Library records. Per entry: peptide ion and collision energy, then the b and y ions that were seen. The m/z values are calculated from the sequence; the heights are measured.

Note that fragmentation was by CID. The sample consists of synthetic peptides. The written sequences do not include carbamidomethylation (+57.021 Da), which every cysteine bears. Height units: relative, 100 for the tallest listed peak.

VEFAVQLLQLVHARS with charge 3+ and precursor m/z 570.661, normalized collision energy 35
229.118 | 15 <b2>
235.627 | 1 <y4^2>
262.151 | 1 <y2>
285.161 | 1 <y5^2>
333.188 | 1 <y3>
341.703 | 1 <y6^2>
376.187 | 3 <b3>
405.733 | 2 <y7^2>
447.224 | 3 <b4>
462.275 | 4 <y8^2>
470.247 | 3 <y4>
518.817 | 4 <y9^2>
546.292 | 3 <b5>
582.846 | 6 <y10^2>
632.380 | 11 <y11^2>
667.899 | 15 <y12^2>
674.351 | 1 <b6>
682.399 | 1 <y6>
689.398 | 3 <b12^2>
724.917 | 1 <b13^2>
741.433 | 100 <y13^2>
787.435 | 1 <b7>
802.967 | 1 <b14^2>
805.954 | 17 <y14^2>
810.458 | 1 <y7>
900.519 | 1 <b8>
923.542 | 1 <y8>
1028.578 | 1 <b9>
1036.626 | 1 <y9>
1141.662 | 1 <b10>
1164.685 | 1 <y10>
1240.730 | 1 <b11>

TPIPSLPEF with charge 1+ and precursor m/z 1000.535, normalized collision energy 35
295.129 | 1 <y2>
312.192 | 3 <b3>
392.182 | 36 <y3>
409.245 | 1 <b4>
496.277 | 4 <b5>
505.266 | 5 <y4>
609.361 | 57 <b6>
689.350 | 100 <y6>
706.413 | 2 <b7>
802.435 | 14 <y7>
835.456 | 13 <b8>
899.487 | 1 <y8>

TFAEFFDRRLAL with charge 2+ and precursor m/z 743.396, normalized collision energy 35
203.139 | 1 <y2>
249.123 | 5 <b2>
316.223 | 1 <y3>
320.160 | 5 <b3>
372.230 | 1 <y6^2>
445.764 | 1 <y7^2>
449.203 | 5 <b4>
472.324 | 8 <y4>
519.298 | 26 <y8^2>
583.819 | 3 <y9^2>
585.788 | 18 <b9^2>
596.271 | 6 <b5>
619.338 | 7 <y10^2>
628.425 | 100 <y5>
642.330 | 6 <b10^2>
677.849 | 11 <b11^2>
692.872 | 4 <y11^2>
743.340 | 1 <b6>
743.452 | 1 <y6>
858.367 | 19 <b7>
890.521 | 1 <y7>
1014.468 | 3 <b8>
1037.589 | 1 <y8>
1166.632 | 1 <y9>
1170.569 | 1 <b9>
1237.669 | 1 <y10>

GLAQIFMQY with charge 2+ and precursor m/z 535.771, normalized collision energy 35
171.113 | 3 <b2>
182.081 | 39 <y1>
242.150 | 10 <b3>
310.140 | 18 <y2>
370.208 | 52 <b4>
441.180 | 47 <y3>
483.293 | 96 <b5>
588.249 | 100 <y4>
630.361 | 65 <b6>
701.333 | 61 <y5>
761.401 | 23 <b7>
829.391 | 3 <y6>
889.460 | 59 <b8>
1013.512 | 1 <y8>

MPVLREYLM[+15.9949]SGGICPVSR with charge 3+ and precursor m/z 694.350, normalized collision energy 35
229.640 | 2 <y4^2>
262.151 | 3 <y2>
299.181 | 1 <b5^2>
328.169 | 2 <b3>
361.219 | 2 <y3>
366.197 | 3 <y6^2>
423.219 | 3 <y8^2>
441.253 | 2 <b4>
445.234 | 4 <b7^2>
458.272 | 21 <y4>
540.252 | 4 <y10^2>
575.293 | 11 <b9^2>
596.794 | 11 <y11^2>
618.303 | 37 <y5>
647.320 | 16 <b11^2>
675.831 | 100 <b12^2>
726.397 | 6 <b6>
731.387 | 11 <y6>
732.373 | 27 <b13^2>
742.847 | 6 <y13^2>
788.408 | 18 <y7>
845.430 | 18 <y8>
860.915 | 11 <b15^2>
877.440 | 12 <y15^2>
889.460 | 8 <b7>
926.974 | 28 <y16^2>
932.462 | 18 <y9>
953.965 | 12 <b17^2>
1002.544 | 9 <b8>
1079.497 | 4 <y10>
1149.579 | 3 <b9>
1236.612 | 2 <b10>
1293.633 | 1 <b11>
1350.654 | 1 <b12>
1355.645 | 1 <y12>
1463.739 | 1 <b13>
1623.769 | 1 <b14>

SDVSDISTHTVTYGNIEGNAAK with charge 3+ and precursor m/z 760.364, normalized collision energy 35
218.150 | 1 <y2>
289.187 | 4 <y3>
295.151 | 2 <y6^2>
302.135 | 3 <b3>
389.167 | 5 <b4>
403.230 | 14 <y4>
437.225 | 1 <y9^2>
460.251 | 30 <y5>
471.712 | 4 <b9^2>
504.194 | 7 <b5>
518.757 | 21 <y10^2>
522.236 | 8 <b10^2>
569.280 | 31 <y11^2>
571.770 | 32 <b11^2>
589.294 | 90 <y6>
617.278 | 13 <b6>
622.294 | 21 <b12^2>
669.338 | 13 <y13^2>
702.378 | 29 <y7>
703.825 | 31 <b13^2>
704.310 | 34 <b7>
732.336 | 66 <b14^2>
737.868 | 8 <y14^2>
788.392 | 9 <y15^2>
789.358 | 34 <b15^2>
816.421 | 25 <y8>
831.908 | 21 <y16^2>
845.900 | 100 <b16^2>
873.442 | 68 <y9>
888.450 | 18 <y17^2>
910.421 | 38 <b17^2>
938.932 | 15 <b18^2>
942.416 | 4 <b9>
945.963 | 9 <y18^2>
989.479 | 35 <y19^2>
995.953 | 9 <b19^2>
1031.472 | 42 <b20^2>
1036.506 | 19 <y10>
1039.013 | 13 <y20^2>
1043.464 | 15 <b10>
1066.990 | 16 <b21^2>
1096.527 | 4 <y21^2>
1137.553 | 35 <y11>
1142.532 | 35 <b11>
1236.622 | 1 <y12>
1243.580 | 11 <b12>
1406.643 | 7 <b13>
1463.665 | 2 <b14>
1474.729 | 1 <y14>
1575.776 | 1 <y15>

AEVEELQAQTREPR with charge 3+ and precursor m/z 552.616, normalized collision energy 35
175.119 | 1 <y1>
201.087 | 11 <b2>
201.111 | 11 <y3^2>
272.172 | 7 <y2>
279.161 | 1 <y4^2>
300.155 | 4 <b3>
329.685 | 1 <y5^2>
393.714 | 2 <y6^2>
401.214 | 1 <y3>
429.198 | 10 <b4>
429.233 | 10 <y7^2>
493.262 | 11 <y8^2>
549.804 | 1 <y9^2>
557.315 | 1 <y4>
558.241 | 1 <b5>
614.326 | 20 <y10^2>
628.318 | 1 <b11^2>
658.363 | 1 <y5>
671.325 | 2 <b6>
678.847 | 49 <y11^2>
692.839 | 2 <b12^2>
728.381 | 100 <y12^2>
786.422 | 1 <y6>
799.383 | 2 <b7>
857.459 | 1 <y7>
870.420 | 1 <b8>
998.479 | 1 <b9>
1099.527 | 1 <b10>

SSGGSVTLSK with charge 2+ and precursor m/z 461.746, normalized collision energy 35
147.113 | 9 <y1>
175.071 | 22 <b2>
232.093 | 1 <b3>
234.145 | 7 <y2>
274.176 | 1 <y5^2>
289.114 | 3 <b4>
317.692 | 1 <y6^2>
346.203 | 1 <y7^2>
347.229 | 6 <y3>
374.714 | 3 <y8^2>
376.146 | 5 <b5>
418.230 | 9 <y9^2>
448.277 | 27 <y4>
475.215 | 3 <b6>
547.345 | 12 <y5>
576.262 | 2 <b7>
634.377 | 17 <y6>
689.346 | 3 <b8>
691.398 | 14 <y7>
748.420 | 100 <y8>
776.378 | 3 <b9>
835.452 | 3 <y9>

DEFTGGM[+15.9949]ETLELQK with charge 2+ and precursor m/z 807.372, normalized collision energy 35
245.077 | 8 <b2>
275.171 | 7 <y2>
388.255 | 26 <y3>
392.145 | 13 <b3>
493.193 | 20 <b4>
504.258 | 4 <y8^2>
517.298 | 39 <y4>
550.214 | 9 <b5>
561.279 | 6 <y10^2>
607.236 | 9 <b6>
611.803 | 33 <y11^2>
630.382 | 17 <y5>
685.337 | 100 <y12^2>
731.430 | 26 <y6>
749.858 | 58 <y13^2>
754.271 | 22 <b7>
860.472 | 23 <y7>
883.314 | 12 <b8>
984.362 | 12 <b9>
1007.508 | 12 <y8>
1064.529 | 28 <y9>
1097.446 | 23 <b10>
1121.551 | 58 <y10>
1222.598 | 41 <y11>
1226.488 | 26 <b11>
1339.572 | 20 <b12>
1369.667 | 5 <y12>
1467.631 | 25 <b13>

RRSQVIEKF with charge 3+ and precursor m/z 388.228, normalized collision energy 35
157.108 | 1 <b2^2>
166.086 | 23 <y1>
200.624 | 1 <b3^2>
212.116 | 1 <y3^2>
264.654 | 1 <b4^2>
268.658 | 1 <y4^2>
294.181 | 5 <y2>
313.210 | 1 <b2>
314.188 | 2 <b5^2>
318.192 | 1 <y5^2>
370.730 | 15 <b6^2>
400.242 | 1 <b3>
423.224 | 1 <y3>
435.251 | 47 <b7^2>
499.299 | 100 <b8^2>
528.300 | 1 <b4>
536.308 | 1 <y4>
627.369 | 1 <b5>
635.376 | 1 <y5>
740.453 | 1 <b6>
763.435 | 1 <y6>
850.467 | 1 <y7>
869.495 | 1 <b7>

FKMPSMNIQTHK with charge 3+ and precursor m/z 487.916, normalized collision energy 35
147.113 | 2 <y1>
193.113 | 1 <y3^2>
204.109 | 1 <b3^2>
257.143 | 1 <y4^2>
276.171 | 25 <b2>
284.172 | 2 <y2>
296.152 | 1 <b5^2>
313.685 | 5 <y5^2>
370.706 | 6 <y6^2>
385.219 | 6 <y3>
407.211 | 15 <b3>
418.693 | 3 <b7^2>
436.226 | 3 <y7^2>
475.235 | 9 <b8^2>
504.264 | 1 <b4>
513.278 | 12 <y4>
528.269 | 69 <y9^2>
589.788 | 3 <b10^2>
591.296 | 4 <b5>
593.789 | 100 <y10^2>
626.362 | 10 <y5>
657.836 | 23 <y11^2>
722.336 | 3 <b6>
740.405 | 7 <y6>
836.379 | 4 <b7>
871.445 | 1 <y7>
949.463 | 1 <b8>
958.477 | 2 <y8>
1055.530 | 1 <y9>
1077.522 | 1 <b9>
1178.570 | 1 <b10>

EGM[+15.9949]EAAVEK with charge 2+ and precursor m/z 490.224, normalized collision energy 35
147.113 | 11 <y1>
187.071 | 29 <b2>
259.153 | 7 <y5^2>
276.155 | 50 <y2>
334.107 | 6 <b3>
375.224 | 36 <y3>
397.192 | 77 <y7^2>
425.702 | 11 <y8^2>
446.261 | 70 <y4>
463.149 | 49 <b4>
517.298 | 36 <y5>
534.186 | 4 <b5>
605.224 | 6 <b6>
646.341 | 17 <y6>
704.292 | 10 <b7>
793.376 | 100 <y7>
833.335 | 13 <b8>
850.398 | 2 <y8>